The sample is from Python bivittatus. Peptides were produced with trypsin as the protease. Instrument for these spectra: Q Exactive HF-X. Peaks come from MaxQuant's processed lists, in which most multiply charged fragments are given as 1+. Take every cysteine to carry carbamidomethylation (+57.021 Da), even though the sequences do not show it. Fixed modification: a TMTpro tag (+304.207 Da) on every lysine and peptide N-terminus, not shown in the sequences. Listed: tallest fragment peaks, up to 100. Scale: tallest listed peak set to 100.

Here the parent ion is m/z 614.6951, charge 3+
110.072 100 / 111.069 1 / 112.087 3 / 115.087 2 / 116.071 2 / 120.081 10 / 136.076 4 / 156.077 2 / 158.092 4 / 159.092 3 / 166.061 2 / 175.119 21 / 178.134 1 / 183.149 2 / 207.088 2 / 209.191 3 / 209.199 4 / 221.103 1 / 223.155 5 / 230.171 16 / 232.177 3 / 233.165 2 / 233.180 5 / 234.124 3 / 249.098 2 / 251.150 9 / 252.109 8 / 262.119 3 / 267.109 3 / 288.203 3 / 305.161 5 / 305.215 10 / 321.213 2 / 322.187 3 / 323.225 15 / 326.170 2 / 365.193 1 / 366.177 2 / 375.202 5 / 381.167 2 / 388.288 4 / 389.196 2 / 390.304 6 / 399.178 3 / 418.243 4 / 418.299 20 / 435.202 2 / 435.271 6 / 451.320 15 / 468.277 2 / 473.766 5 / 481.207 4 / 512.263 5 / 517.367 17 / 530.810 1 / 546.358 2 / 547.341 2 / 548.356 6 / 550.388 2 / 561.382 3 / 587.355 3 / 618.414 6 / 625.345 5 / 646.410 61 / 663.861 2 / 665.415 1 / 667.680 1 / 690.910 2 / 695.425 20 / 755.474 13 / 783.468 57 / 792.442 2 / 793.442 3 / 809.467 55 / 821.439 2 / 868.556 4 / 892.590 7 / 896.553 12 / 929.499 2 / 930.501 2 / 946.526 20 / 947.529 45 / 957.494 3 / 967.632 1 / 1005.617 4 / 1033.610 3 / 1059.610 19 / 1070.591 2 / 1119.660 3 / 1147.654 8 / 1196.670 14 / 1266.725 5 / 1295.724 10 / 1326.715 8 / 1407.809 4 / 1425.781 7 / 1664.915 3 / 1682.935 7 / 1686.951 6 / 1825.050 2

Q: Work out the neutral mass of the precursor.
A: 1841.063 Da = 3 × (m/z − 1.00728).

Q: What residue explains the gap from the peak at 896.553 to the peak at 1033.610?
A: The gap is 137.057, which matches histidine (H), residue mass 137.059.

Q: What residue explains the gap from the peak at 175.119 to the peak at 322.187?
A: Taking the difference yields 147.068, in agreement with phenylalanine (F), residue mass 147.068.

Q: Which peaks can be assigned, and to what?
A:
- 110.072: Imm-H
- 112.087: Imm-R-NH3
- 120.081: Imm-F
- 158.092: y1-NH3
- 175.119: y1
- 223.155: int(HL-CO)
- 234.124: int(NF-CO)
- 249.098: int(EH-H2O)
- 251.150: int(HL)
- 252.109: int(HN)
- 262.119: int(NF)
- 267.109: int(EH)
- 305.161: y2-NH3
- 305.215: intact tag
- 322.187: y2
- 365.193: int(LHN)
- 366.177: int(VEH)
- 375.202: int(NFI)
- 390.304: a1
- 399.178: int(HNF)
- 418.243: y3-NH3
- 418.299: b1
- 435.271: y3
- 473.766: y7++
- 512.263: int(LHNF)
- 517.367: b2
- 548.356: y4
- 618.414: a3
- 646.410: b3
- 695.425: y5
- 755.474: a4
- 783.468: b4
- 792.442: y6-NH3
- 809.467: y6
- 868.556: a5
- 896.553: b5
- 929.499: y7-NH3
- 930.501: y7-NH3 isotope
- 946.526: y7
- 1005.617: a6
- 1033.610: b6
- 1059.610: y8
- 1119.660: a7
- 1147.654: b7
- 1196.670: y9
- 1407.809: b9

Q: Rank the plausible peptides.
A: LVEHLHNFILFR 99%

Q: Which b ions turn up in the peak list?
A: b1, b2, b3, b4, b5, b6, b7 and b9.

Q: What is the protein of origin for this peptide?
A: ATP-binding cassette sub-family D member 3 (ABCD3, A0A9F5MUD3), residues 304 to 315.

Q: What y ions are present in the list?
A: y1, y2, y3, y4, y5, y6, y7, y8 and y9.